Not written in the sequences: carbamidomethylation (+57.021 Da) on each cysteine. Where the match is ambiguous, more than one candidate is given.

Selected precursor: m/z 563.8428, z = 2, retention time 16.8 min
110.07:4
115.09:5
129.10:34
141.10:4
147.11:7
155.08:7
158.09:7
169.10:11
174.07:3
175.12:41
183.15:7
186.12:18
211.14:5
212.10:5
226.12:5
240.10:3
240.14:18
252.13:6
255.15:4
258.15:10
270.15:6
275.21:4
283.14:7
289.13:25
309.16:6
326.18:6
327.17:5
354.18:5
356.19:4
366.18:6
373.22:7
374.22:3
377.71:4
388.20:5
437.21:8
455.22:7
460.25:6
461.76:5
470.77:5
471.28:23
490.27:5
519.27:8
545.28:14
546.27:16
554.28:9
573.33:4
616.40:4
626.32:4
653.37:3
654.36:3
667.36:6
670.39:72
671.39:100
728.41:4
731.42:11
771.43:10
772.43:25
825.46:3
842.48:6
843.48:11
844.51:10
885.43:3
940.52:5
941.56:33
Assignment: GKPLDEVLKK (prob. 99%)
Calculated mass: 1125.6758 Da; Error: -4.2 ppm; Bond coverage: 6 of 9; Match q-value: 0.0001; Residues whose order the peaks leave open: G1-K2, E6-L8
Ions assigned: y1-H2O 129.10, y1 147.11, b2-NH3 169.10, b2 186.12, y2 275.21, y8++ 471.28, y5 616.40, y6 731.42, y7 844.51, y8 941.56

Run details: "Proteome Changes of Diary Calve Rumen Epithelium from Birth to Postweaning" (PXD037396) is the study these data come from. Sampled organism(s): Bos taurus. Sample details: strain: Holstein; material: rumen epithelium. enzyme=trypsin. The peptide ions were fragmented by HCD; the mass spectrometer was Q Exactive HF.